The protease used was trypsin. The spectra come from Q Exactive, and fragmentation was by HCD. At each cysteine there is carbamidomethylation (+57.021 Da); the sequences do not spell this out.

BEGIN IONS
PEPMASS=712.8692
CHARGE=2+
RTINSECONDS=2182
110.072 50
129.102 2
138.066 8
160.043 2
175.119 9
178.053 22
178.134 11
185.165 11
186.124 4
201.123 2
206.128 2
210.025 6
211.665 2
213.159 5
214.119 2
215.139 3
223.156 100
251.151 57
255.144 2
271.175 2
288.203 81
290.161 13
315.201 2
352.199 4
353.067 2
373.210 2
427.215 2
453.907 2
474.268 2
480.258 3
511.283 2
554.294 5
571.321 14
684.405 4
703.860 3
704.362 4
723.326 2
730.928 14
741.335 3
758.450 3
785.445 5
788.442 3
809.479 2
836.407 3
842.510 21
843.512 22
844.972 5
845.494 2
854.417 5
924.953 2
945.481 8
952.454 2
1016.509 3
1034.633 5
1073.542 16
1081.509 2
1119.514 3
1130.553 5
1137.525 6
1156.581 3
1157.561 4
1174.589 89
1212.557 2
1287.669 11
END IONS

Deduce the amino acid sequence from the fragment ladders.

With a charge of 2+, the precursor at m/z 712.8692 amounts to 1423.724 Da as a neutral molecule.

y ladder, starting at 19.018 for water plus a proton, read from the C-terminus:
y1 175.119: +156.101 = R
y2 288.203: +113.084 = L/I
y? 474.268: +186.065 = a gap that may be W, or A + D, or E + G (this step gives no order)
y? 571.321: +97.053 = P
y? 684.405: +113.084 = L/I
y? 785.445: +101.040 = T
y? 945.481: +160.036 = C(+57.02)
y? 1016.509: +71.028 = A
y? 1073.542: +57.033 = G
y? 1174.589: +101.047 = T
y? 1287.669: +113.080 = L/I
Spacing between the final y ion and MH+: 137.06 = H

b ladder from the N-terminus, baseline proton = 1.007:
b2 251.151: +250.144 = a gap that may be H + L/I (this step gives no order)
b3 352.199: +101.048 = T
b? 480.258: +128.059 = a gap that may be Q, or A + G (this step gives no order)
b? 741.335: +261.077 = a gap that may be C(+57.02) + T, or M(+15.99) + N (this step gives no order)
b? 854.417: +113.082 = L/I
b? 1137.525: +283.108 = residues not identified by this step
From the end of the b ladder to the whole peptide (MH+, less water): 269.20 = a gap that may be L/I + R (this step gives no order)

Combined: HLTGACTLP<186.065>LR. These steps give only the mass of each gap. I and L are not distinguished.

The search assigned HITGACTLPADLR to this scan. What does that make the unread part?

186.065 Da is AD, whose residues add up to 186.064.
The peptide's calculated mass is 1423.724 Da.

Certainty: 0.99
Assigned peaks:
223.156	a2
1174.589	y11
288.203	y2
251.151	b2
110.072	immonium H
1073.542	y10
571.321	y5
1287.669	y12
175.119	y1
945.481	y8
1137.525	b11
854.417	b8
785.445	y7
554.294	y5-NH3
704.362	precursor-NH3 2+
352.199	b3
684.405	y6
1157.561	y11-NH3
1016.509	y9
480.258	b5
741.335	b7
1119.514	b11-H2O
703.860	precursor-H2O 2+
836.407	b8-H2O
1156.581	y11-H2O
215.139	IT internal
474.268	y4
723.326	b7-H2O
271.175	y2-NH3